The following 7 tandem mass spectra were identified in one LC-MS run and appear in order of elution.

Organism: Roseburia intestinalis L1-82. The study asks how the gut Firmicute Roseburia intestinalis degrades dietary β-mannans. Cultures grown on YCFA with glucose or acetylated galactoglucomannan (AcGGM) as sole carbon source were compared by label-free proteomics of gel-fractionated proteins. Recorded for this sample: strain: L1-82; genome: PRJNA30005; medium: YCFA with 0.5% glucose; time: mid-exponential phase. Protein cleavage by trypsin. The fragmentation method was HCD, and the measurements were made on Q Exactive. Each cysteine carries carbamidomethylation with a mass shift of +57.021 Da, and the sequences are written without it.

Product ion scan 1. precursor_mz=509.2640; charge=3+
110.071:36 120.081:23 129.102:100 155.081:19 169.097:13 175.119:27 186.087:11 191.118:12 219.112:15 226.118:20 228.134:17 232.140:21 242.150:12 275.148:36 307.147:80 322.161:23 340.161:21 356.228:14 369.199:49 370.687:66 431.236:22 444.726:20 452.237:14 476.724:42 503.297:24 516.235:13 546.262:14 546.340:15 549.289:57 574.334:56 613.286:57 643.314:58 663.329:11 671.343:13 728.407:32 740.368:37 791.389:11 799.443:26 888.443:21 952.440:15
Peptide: KGVAFAPGANPM[Oxidation]HGR (confident)
Annotated peaks:
110.071 36 imm(H)
120.081 23 imm(F)
129.102 100 ?
155.081 19 int. PG
169.097 13 b2-NH3
175.119 27 y1
186.087 11 int. AN
191.118 12 int. AF-CO
219.112 15 int. AF
226.118 20 int. APG
228.134 17 int. GVA
232.140 21 y2
242.150 12 ?
275.148 36 y5-CH4SO²⁺
307.147 80 y5²⁺
322.161 23 ?
340.161 21 int. PGAN
356.228 14 b4
369.199 49 y3
370.687 66 ?
431.236 22 ?
444.726 20 y9-CH4SO²⁺
452.237 14 y4-CH4SO
476.724 42 y9²⁺
503.297 24 b5
516.235 13 y4
546.262 14 ?
546.340 15 a6
549.289 57 y5-CH4SO
574.334 56 b6
613.286 57 y5
643.314 58 ?
663.329 11 y6-CH4SO
671.343 13 ?
728.407 32 b8
740.368 37 ?
791.389 11 y8-CH4SO
799.443 26 b9
888.443 21 y9-CH4SO
952.440 15 y9

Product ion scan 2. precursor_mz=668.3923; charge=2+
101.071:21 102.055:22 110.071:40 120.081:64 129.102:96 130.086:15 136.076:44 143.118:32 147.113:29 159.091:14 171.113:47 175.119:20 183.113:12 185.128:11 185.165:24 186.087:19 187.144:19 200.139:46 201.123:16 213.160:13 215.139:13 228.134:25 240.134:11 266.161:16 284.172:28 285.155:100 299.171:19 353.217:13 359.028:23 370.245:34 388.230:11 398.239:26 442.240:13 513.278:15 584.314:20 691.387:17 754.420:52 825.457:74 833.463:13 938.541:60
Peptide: VANILAGIAASAHK (confident)
Annotated peaks:
101.071 21 ?
102.055 22 ?
110.071 40 imm(H)
120.081 64 ?
129.102 96 y1-H2O
130.086 15 y1-NH3
136.076 44 ?
143.118 32 a2
147.113 29 y1
159.091 14 ?
171.113 47 b2
175.119 20 ?
183.113 12 ?
185.128 11 int. LA
185.165 24 ?
186.087 19 int. AN
187.144 19 ?
200.139 46 int. NI-CO
201.123 16 ?
213.160 13 ?
215.139 13 ?
228.134 25 int. NI
240.134 11 ?
266.161 16 y2-H2O
284.172 28 y2
285.155 100 b3
299.171 19 int. ANI
353.217 13 ?
359.028 23 ?
370.245 34 a4
388.230 11 ?
398.239 26 b4
442.240 13 y4
513.278 15 y5
584.314 20 y6
691.387 17 ?
754.420 52 y8
825.457 74 y9
833.463 13 ?
938.541 60 y10

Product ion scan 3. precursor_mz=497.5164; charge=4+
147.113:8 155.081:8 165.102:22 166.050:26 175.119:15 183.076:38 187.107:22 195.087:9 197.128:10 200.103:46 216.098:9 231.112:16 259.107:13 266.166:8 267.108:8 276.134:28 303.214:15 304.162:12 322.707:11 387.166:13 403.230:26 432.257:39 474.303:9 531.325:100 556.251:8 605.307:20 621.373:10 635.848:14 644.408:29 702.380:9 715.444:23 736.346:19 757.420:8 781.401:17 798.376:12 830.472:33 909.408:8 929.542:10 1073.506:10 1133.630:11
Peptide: AQFQLEHGFVDAIVERK (confident)
Annotated peaks:
147.113 8 y1
155.081 8 ?
165.102 22 ?
166.050 26 ?
175.119 15 ?
183.076 38 b2-NH3
187.107 22 ?
195.087 9 int. HG
197.128 10 ?
200.103 46 b2
216.098 9 ?
231.112 16 ?
259.107 13 ?
266.166 8 y4²⁺
267.108 8 int. EH
276.134 28 int. QF
303.214 15 y2
304.162 12 ?
322.707 11 y5²⁺
387.166 13 ?
403.230 26 ?
432.257 39 y3
474.303 9 ?
531.325 100 y4
556.251 8 ?
605.307 20 ?
621.373 10 ?
635.848 14 y11²⁺
644.408 29 y5
702.380 9 ?
715.444 23 y6
736.346 19 ?
757.420 8 ?
781.401 17 ?
798.376 12 ?
830.472 33 y7
909.408 8 ?
929.542 10 y8
1073.506 10 ?
1133.630 11 y10

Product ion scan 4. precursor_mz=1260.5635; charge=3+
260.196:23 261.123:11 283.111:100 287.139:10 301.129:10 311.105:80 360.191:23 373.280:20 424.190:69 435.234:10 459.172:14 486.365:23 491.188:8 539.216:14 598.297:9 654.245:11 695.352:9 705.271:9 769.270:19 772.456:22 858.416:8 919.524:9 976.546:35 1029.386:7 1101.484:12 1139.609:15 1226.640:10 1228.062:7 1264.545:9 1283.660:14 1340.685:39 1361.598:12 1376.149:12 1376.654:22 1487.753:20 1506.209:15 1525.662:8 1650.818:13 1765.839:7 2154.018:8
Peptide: M[Oxidation]YLDDDPYPSIHYTGTEDYFGGSYGFGNDIIIK (confident)
Annotated peaks:
260.196 23 y2
261.123 11 int. PY
283.111 100 a2
287.139 10 ?
301.129 10 int. HY
311.105 80 b2
360.191 23 b3-CH4SO
373.280 20 y3
424.190 69 b3
435.234 10 int. PSIH
459.172 14 int. LDDD
486.365 23 y4
491.188 8 ?
539.216 14 b4
598.297 9 int. PSIHY
654.245 11 b5
695.352 9 int. PYPSIH
705.271 9 b6-CH4SO
769.270 19 b6
772.456 22 y7
858.416 8 ?
919.524 9 y8
976.546 35 y9
1029.386 7 b8
1101.484 12 ?
1139.609 15 y10
1226.640 10 y11
1228.062 7 ?
1264.545 9 ?
1283.660 14 y12
1340.685 39 y13
1361.598 12 ?
1376.149 12 y25²⁺
1376.654 22 y25²⁺ 13C
1487.753 20 y14
1506.209 15 y27²⁺
1525.662 8 ?
1650.818 13 y15
1765.839 7 y16
2154.018 8 y20

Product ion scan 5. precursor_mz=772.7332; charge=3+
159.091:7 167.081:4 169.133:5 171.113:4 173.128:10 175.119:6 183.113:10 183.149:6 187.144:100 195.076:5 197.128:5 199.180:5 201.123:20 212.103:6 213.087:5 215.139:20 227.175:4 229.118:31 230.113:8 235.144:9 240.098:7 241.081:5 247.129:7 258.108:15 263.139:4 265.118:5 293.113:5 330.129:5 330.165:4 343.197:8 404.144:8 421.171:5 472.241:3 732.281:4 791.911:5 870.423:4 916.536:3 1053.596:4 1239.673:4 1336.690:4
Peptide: TIQEYVDDIWHLDKITVEV (probable)
Annotated peaks:
159.091 7 imm(W)
167.081 4 ?
169.133 5 ?
171.113 4 ?
173.128 10 int. TV-CO
175.119 6 ?
183.113 10 int. TV-H2O
183.149 6 ?
187.144 100 a2
195.076 5 ?
197.128 5 b2-H2O
199.180 5 ?
201.123 20 int. TV
212.103 6 ?
213.087 5 ?
215.139 20 b2
227.175 4 ?
229.118 31 y2-H2O
230.113 8 int. QE-CO
235.144 9 int. YV-CO
240.098 7 int. QE-H2O
241.081 5 ?
247.129 7 y2
258.108 15 int. QE
263.139 4 int. YV
265.118 5 int. EY-CO
293.113 5 int. EY
330.129 5 int. VDD
330.165 4 int. TVE
343.197 8 b3
404.144 8 ?
421.171 5 int. QEY
472.241 3 b4
732.281 4 ?
791.911 5 y13²⁺
870.423 4 b14-NH3²⁺
916.536 3 y8
1053.596 4 y9
1239.673 4 y10
1336.690 4 ?

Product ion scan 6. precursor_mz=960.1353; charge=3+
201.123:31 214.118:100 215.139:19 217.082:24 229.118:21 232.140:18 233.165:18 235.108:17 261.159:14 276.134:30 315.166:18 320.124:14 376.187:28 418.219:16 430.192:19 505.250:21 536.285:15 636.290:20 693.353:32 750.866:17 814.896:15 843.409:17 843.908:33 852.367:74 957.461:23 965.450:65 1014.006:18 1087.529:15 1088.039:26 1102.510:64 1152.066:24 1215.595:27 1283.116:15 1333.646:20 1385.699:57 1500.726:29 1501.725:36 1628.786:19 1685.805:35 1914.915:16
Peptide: NVTDFGAFIDLGGADGLLHISEMSWGR (confident)
Annotated peaks:
201.123 31 int. VT
214.118 100 b2
215.139 19 ?
217.082 24 int. TD
229.118 21 int. ID
232.140 18 y2
233.165 18 int. FI-CO
235.108 17 ?
261.159 14 int. FI
276.134 30 int. FGA
315.166 18 b3
320.124 14 int. DFG
376.187 28 int. FID
418.219 16 y3
430.192 19 b4
505.250 21 y4
536.285 15 ?
636.290 20 y5
693.353 32 y12²⁺
750.866 17 y13²⁺
814.896 15 y15²⁺
843.409 17 y16²⁺
843.908 33 y16²⁺ 13C
852.367 74 y7
957.461 23 ?
965.450 65 y8
1014.006 18 b20²⁺
1087.529 15 y20²⁺
1088.039 26 y20²⁺ 13C
1102.510 64 y9
1152.066 24 ?
1215.595 27 y10
1283.116 15 ?
1333.646 20 ?
1385.699 57 y12
1500.726 29 y13
1501.725 36 y13 13C
1628.786 19 y15
1685.805 35 y16
1914.915 16 ?

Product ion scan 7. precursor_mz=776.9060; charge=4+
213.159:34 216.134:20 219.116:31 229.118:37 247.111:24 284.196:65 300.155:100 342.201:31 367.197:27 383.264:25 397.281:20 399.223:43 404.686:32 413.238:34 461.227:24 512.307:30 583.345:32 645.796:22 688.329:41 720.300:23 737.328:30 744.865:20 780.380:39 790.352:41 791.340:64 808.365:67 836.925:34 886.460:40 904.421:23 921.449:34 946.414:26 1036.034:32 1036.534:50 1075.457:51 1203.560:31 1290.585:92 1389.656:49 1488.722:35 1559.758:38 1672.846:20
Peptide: M[Oxidation]VFNTGAALLDAIVLAVVSKEEEGTYGYK (confident)
Annotated peaks:
213.159 34 int. IV
216.134 20 int. SK
219.116 31 a2
229.118 37 int. LD
247.111 24 b2
284.196 65 int. AIV
300.155 100 int. LDA
342.201 31 int. LLD
367.197 27 y3
383.264 25 int. VLAV
397.281 20 int. AIVL
399.223 43 int. DAIV
404.686 32 ?
413.238 34 int. ALLD
461.227 24 ?
512.307 30 ?
583.345 32 ?
645.796 22 y11²⁺
688.329 41 y6
720.300 23 b7-NH3
737.328 30 b7
744.865 20 y13²⁺
780.380 39 y14²⁺
790.352 41 b8-H2O
791.340 64 b8-NH3
808.365 67 b8
836.925 34 y15²⁺
886.460 40 y16²⁺
904.421 23 b9-NH3
921.449 34 b9
946.414 26 y8
1036.034 32 y19²⁺
1036.534 50 y19²⁺ 13C
1075.457 51 y9
1203.560 31 y10
1290.585 92 y11
1389.656 49 y12
1488.722 35 y13
1559.758 38 y14
1672.846 20 y15